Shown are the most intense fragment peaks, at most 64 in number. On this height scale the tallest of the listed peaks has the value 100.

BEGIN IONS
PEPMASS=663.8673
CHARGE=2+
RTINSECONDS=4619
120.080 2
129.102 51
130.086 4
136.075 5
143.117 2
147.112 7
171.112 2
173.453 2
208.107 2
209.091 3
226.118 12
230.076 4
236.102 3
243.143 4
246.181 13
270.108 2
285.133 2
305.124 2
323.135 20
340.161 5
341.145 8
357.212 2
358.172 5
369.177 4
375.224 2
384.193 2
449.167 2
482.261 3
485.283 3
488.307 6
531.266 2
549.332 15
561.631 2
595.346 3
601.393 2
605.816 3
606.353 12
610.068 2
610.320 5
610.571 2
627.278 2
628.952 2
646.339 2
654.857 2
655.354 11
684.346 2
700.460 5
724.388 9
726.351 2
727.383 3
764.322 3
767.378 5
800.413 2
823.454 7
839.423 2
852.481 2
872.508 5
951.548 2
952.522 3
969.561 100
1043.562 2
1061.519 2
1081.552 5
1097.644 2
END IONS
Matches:
- DNKPGDVILEVK	confident, 99%
Mods: none | Chemical formula: C58H99N15O20 | Precursor mass error: +0.7 ppm | Share of listed intensity explained: 72% | Species: [Clostridium] asparagiforme | Neutral mass: 1325.720 Da | Residues whose order the peaks leave open: G5-D6
Annotated peaks: 129.102 = y1-H2O, 130.086 = y1-NH3, 147.112 = y1, 230.076 = b2, 243.143 = int. NK, 246.181 = y2, 270.108 = int. PGD, 340.161 = b3-H2O, 341.145 = b3-NH3, 357.212 = y3-H2O, 358.172 = b3, 369.177 = int. PGDV, 375.224 = y3, 482.261 = int. PGDVI, 485.283 = y9++, 488.307 = y4, 549.332 = y10++, 595.346 = int. PGDVIL, 601.393 = y5, 606.353 = y11++, 627.278 = b6, 654.857 = precursor-H2O++, 655.354 = precursor-NH3++, 700.460 = y6, 726.351 = b7, 839.423 = b8, 872.508 = y8, 951.548 = y9-H2O, 969.561 = y9, 1081.552 = b10, 1097.644 = y10

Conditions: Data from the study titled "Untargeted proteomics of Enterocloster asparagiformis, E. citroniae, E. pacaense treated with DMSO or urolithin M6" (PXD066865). Sample conditions: material: cell lysate; treatment: vehicle (DMSO); time: 4 h. The peptides come from proteins digested with trypsin. The peptides were measured on Orbitrap Fusion.